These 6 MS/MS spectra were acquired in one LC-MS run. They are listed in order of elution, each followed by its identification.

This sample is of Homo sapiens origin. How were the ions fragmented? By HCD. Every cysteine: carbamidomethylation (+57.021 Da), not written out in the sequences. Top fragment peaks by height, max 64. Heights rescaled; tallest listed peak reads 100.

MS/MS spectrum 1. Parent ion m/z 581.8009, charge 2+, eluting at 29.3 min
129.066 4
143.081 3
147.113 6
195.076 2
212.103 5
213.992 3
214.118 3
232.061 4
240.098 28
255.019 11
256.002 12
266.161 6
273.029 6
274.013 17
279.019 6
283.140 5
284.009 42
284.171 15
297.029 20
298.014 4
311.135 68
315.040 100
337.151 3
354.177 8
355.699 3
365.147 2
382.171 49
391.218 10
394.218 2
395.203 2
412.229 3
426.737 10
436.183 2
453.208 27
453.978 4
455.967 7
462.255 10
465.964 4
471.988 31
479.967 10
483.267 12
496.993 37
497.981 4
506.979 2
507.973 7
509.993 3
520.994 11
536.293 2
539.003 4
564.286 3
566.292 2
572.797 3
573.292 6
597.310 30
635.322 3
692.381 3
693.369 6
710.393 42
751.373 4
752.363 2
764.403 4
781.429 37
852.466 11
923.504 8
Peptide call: (pyro)-QQAAALNAQHK
Reliability: confident, 99%
Alternatives: none close
Taxon: Homo sapiens; Residues the ladder does not order: Q1-Q2
Fragment annotation:
143.081 → int(AA)
147.113 → y1
212.103 → a2
214.118 → int(AAA)
240.098 → b2
266.161 → y2-H2O
283.140 → a3
284.171 → y2
311.135 → b3
354.177 → a4
355.699 → y6++
365.147 → b4-NH3
382.171 → b4
391.218 → y7++
394.218 → y3-H2O
395.203 → y3-NH3
412.229 → y3
426.737 → y8++
436.183 → b5-NH3
453.208 → b5
462.255 → y9++
483.267 → y4
566.292 → b6
572.797 → p-H2O++
573.292 → p-NH3++
597.310 → y5
693.369 → y6-NH3
710.393 → y6
751.373 → b8
764.403 → y7-NH3
781.429 → y7
852.466 → y8
923.504 → y9

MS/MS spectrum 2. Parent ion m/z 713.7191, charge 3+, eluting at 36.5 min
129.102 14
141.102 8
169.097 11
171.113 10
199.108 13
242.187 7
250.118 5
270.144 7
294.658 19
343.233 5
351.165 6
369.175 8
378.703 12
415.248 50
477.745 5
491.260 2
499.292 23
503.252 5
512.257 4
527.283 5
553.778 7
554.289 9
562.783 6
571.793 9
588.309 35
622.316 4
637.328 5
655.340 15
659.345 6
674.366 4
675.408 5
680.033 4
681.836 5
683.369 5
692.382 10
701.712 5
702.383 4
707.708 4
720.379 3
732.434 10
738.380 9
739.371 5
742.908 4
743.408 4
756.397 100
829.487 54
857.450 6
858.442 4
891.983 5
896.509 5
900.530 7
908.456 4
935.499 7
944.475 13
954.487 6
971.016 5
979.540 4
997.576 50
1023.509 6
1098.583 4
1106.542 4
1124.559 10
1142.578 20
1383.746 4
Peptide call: LKTPASGLQTPTSTPAPGSATR
Reliability: fairly confident, 90%
Alternatives: none close
Taxon: Homo sapiens; Residues the ladder does not order: L1-K2, P4-Q9, P11-T12, G18-R22
Fragment annotation:
141.102 → int(PA-CO)
169.097 → int(PA)
171.113 → int(GL)
199.108 → int(TP)
242.187 → b2
270.144 → int(TPA)
294.658 → y6++
343.233 → b3
378.703 → y8++
491.260 → y5
499.292 → b10++
554.289 → int(PASGLQ)
562.783 → y12-H2O++
571.793 → y12++
588.309 → y6
622.316 → y13++
659.345 → y7
683.369 → b14-H2O++
692.382 → b14++
707.708 → p-H2O+++
738.380 → y8-H2O
739.371 → y8-NH3
756.397 → y8
857.450 → y9
896.509 → b9
944.475 → y10
997.576 → b10
1124.559 → y12-H2O
1142.578 → y12
1383.746 → b14

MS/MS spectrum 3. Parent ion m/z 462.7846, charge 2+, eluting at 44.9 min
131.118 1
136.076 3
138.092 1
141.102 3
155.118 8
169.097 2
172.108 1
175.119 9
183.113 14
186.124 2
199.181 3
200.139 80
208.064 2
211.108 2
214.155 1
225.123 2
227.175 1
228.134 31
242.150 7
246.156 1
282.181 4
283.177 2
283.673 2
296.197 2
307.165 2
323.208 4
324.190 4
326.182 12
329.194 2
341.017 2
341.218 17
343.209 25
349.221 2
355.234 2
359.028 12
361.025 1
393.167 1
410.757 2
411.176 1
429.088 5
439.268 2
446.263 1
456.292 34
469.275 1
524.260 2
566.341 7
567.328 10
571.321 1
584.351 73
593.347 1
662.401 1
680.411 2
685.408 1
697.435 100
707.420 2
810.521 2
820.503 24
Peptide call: NLLQLPAR
Reliability: confident, 99%
Alternatives: none close
Taxon: Homo sapiens; Residues the ladder does not order: none
Fragment annotation:
141.102 → int(PA-CO)
169.097 → int(PA)
175.119 → y1
199.181 → int(LL-CO)
200.139 → a2
211.108 → b2-NH3
214.155 → int(LQ-CO)
227.175 → int(LL)
228.134 → b2
242.150 → int(LQ)
246.156 → y2
282.181 → int(LPA)
323.208 → b3-H2O
324.190 → b3-NH3
326.182 → y3-NH3
341.218 → b3
343.209 → y3
349.221 → y6++
355.234 → int(LLQ)
439.268 → y4-NH3
456.292 → y4
469.275 → b4
567.328 → y5-NH3
584.351 → y5
680.411 → y6-NH3
697.435 → y6
810.521 → y7

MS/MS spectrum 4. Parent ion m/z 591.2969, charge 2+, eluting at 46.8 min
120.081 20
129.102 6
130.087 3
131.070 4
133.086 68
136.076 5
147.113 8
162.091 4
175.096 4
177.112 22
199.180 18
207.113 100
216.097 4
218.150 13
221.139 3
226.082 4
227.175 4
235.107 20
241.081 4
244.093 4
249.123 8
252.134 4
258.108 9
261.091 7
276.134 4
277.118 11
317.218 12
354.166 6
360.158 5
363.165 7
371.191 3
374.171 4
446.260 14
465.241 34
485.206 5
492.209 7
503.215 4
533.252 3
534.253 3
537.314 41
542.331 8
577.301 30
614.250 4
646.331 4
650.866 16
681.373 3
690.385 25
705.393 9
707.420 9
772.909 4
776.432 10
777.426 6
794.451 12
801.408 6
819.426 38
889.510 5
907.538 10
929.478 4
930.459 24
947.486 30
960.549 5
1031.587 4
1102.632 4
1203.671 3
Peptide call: SFQEIMEVAK
Reliability: confident, 99%
Alternatives: none close
Taxon: Homo sapiens; Residues the ladder does not order: S1-F2
Fragment annotation:
120.081 → imm. F
129.102 → y1-H2O
130.087 → y1-NH3
147.113 → y1
207.113 → a2
218.150 → y2
235.107 → b2
258.108 → int(QE)
261.091 → int(ME)
276.134 → int(FQ)
317.218 → y3
360.158 → int(MEV)
363.165 → b3
371.191 → int(QEI)
374.171 → int(EIM)
446.260 → y4
465.241 → y8-H2O++
492.209 → b4
503.215 → int(EIME)
577.301 → y5
690.385 → y6
819.426 → y7
929.478 → y8-H2O
930.459 → y8-NH3
947.486 → y8

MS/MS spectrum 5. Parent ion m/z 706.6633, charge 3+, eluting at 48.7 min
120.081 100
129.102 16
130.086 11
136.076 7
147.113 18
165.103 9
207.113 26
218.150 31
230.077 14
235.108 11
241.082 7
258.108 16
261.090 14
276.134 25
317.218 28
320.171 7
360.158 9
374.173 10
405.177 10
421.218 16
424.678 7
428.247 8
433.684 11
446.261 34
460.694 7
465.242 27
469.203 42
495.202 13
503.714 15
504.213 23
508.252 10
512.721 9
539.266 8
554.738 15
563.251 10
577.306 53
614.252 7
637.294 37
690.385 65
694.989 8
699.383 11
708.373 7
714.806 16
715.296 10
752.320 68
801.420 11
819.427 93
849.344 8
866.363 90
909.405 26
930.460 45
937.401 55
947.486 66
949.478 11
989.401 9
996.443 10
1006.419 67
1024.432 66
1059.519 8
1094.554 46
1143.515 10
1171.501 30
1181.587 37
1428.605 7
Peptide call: RYTSEDNASFQEIMEVAK
Reliability: confident, 99%
Alternatives: none close
Taxon: Homo sapiens; Residues the ladder does not order: R1-Y2
Fragment annotation:
120.081 → imm. F
129.102 → y1-H2O
130.086 → y1-NH3
136.076 → imm. Y
147.113 → y1
207.113 → int(SF-CO)
218.150 → y2
230.077 → int(DN)
235.108 → int(SF)
258.108 → int(QE)
261.090 → int(ME)
276.134 → int(FQ)
317.218 → y3
320.171 → b2
360.158 → int(MEV)
374.173 → int(EIM)
405.177 → int(FQE)
421.218 → b3
424.678 → b7-H2O++
428.247 → y4-H2O
433.684 → b7++
446.261 → y4
460.694 → b8-NH3++
465.242 → y8-H2O++
469.203 → b8++
503.714 → b9-H2O++
508.252 → b4
512.721 → b9++
539.266 → y9-NH3++
577.306 → y5
637.294 → b5
690.385 → y6
714.806 → b12++
752.320 → b6
801.420 → y7-H2O
819.427 → y7
849.344 → b7-NH3
866.363 → b7
909.405 → a8
930.460 → y8-NH3
937.401 → b8
947.486 → y8
996.443 → a9
1006.419 → b9-H2O
1024.432 → b9
1094.554 → y9
1171.501 → b10
1181.587 → y10
1428.605 → b12

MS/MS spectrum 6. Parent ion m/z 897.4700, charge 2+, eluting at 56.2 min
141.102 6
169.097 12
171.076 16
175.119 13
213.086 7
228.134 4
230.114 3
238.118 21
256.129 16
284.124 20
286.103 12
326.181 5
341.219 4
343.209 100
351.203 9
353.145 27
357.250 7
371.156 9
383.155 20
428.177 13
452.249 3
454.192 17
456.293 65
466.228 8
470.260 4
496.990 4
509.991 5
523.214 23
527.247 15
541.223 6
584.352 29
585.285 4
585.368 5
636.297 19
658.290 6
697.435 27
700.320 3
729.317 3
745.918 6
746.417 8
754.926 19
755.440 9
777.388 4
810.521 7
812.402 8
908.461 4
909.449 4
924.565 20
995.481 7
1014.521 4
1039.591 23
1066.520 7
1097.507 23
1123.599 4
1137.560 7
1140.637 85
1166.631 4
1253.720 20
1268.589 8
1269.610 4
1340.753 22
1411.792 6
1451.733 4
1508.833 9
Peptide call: (ac)-QDPASITDNLLQLPAR
Reliability: confident, 99%
Alternatives: none close
Taxon: Homo sapiens; Residues the ladder does not order: P14-A15
Fragment annotation:
141.102 → int(PA-CO)
169.097 → int(PA)
171.076 → b1
175.119 → y1
213.086 → int(DP)
228.134 → int(NL)
238.118 → int(PAS-H2O)
256.129 → int(PAS)
284.124 → int(DPA)
286.103 → b2
326.181 → y3-NH3
341.219 → int(NLL)
343.209 → y3
371.156 → int(DPAS)
383.155 → b3
454.192 → b4
456.293 → y4
470.260 → int(PASIT)
523.214 → b5-H2O
541.223 → b5
584.352 → y5
585.285 → int(PASITD)
636.297 → b6-H2O
697.435 → y6
745.918 → y14-H2O++
746.417 → y14-NH3++
754.926 → y14++
810.521 → y7
924.565 → y8
1039.591 → y9
1097.507 → b10
1140.637 → y10
1253.720 → y11
1340.753 → y12
1411.792 → y13
1451.733 → b13
1508.833 → y14